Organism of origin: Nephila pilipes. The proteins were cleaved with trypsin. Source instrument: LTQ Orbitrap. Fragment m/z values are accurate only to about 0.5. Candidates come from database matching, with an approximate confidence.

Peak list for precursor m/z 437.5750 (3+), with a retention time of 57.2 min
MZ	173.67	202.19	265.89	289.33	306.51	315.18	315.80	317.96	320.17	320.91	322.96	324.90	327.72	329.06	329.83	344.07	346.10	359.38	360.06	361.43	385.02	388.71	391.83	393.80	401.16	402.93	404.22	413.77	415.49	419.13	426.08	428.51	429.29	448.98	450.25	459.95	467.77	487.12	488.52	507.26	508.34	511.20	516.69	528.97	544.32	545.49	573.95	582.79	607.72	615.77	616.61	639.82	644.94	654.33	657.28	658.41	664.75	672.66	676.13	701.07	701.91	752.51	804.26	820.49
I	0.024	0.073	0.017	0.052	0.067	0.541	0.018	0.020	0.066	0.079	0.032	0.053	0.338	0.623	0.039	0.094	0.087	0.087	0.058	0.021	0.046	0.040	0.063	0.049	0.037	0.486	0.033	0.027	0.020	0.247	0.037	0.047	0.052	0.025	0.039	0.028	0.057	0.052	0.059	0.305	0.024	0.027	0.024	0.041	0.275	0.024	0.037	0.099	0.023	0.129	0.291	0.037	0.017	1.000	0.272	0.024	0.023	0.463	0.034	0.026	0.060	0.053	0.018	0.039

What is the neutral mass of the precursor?
1309.703 Da, obtained as 3 × (m/z − 1.00728).

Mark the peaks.
450.25 = y4 | 507.26 = y5 | 654.33 = y6 | 327.72 = y6++ | 359.38 = b3 | 487.12 = b4 | 544.32 = b5 | 657.28 = b6 | 329.06 = b6++ | 804.26 = b7 | 402.93 = b7++ | 582.79 = b11++ or y11-H2O++ | 508.34 = y5 isotope | 545.49 = b5 isotope | 658.41 = b6 isotope

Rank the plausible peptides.
KETQGIFGGFVK, probability 99%

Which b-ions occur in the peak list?
b3, b4, b5, b6 and b7.

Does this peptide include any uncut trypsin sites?
Missed sites: 1, after K1.

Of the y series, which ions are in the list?
y4, y5 and y6.

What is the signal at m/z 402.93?
m/z 402.93 is due to b7++, that is, the first 7 residues (KETQGIF), charge 2+.